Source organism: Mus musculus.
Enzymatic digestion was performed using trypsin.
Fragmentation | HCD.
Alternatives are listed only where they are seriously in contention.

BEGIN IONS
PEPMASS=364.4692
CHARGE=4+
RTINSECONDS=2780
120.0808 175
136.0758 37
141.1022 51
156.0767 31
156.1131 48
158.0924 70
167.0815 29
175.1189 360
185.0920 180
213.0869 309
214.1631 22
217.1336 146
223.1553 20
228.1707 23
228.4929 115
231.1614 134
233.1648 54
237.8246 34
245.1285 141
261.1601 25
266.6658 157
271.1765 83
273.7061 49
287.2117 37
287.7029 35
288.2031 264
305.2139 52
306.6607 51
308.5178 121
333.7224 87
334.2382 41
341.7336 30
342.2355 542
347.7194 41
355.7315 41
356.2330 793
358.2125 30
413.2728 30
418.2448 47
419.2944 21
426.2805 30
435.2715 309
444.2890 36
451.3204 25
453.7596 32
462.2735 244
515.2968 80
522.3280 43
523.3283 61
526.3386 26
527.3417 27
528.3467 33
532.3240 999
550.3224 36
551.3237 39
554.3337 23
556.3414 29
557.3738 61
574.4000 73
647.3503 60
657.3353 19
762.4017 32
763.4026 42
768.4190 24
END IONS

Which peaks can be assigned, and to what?
175.1189: y1+ +R, 288.2031: y2+ +L, 435.2715: y3+ +F, 532.3240: y4+ +P, 266.6658: y4++, 647.3503: y5+ +D, 231.1614: b1++ +[TMTpro]-R, 574.4000: b2+ +L, 287.7029: b2++, 356.2330: b3++ +H, 237.8246: b3+++, 462.2735: b5++ +PD, 308.5178: b5+++, 158.0924: y1-NH3+, 271.1765: y2-NH3+, 418.2448: y3-NH3+, 515.2968: y4-NH3+, 557.3738: b2-NH3+, 347.7194: b3-NH3++, 453.7596: b5-NH3++, 185.0920: internal-PD-CO, 213.0869: internal-PD, 217.1336: internal-PF-CO, 233.1648: internal-FL-CO, 245.1285: internal-PF, 261.1601: internal-FL, 358.2125: internal-PFL, 120.0808: imm(F), 305.2139: cleaved tag

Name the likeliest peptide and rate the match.
[TMTpro]-RLHPDPFLR - 99%

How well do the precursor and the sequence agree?
theoretical_mz=364.4692; error=-0.1 ppm.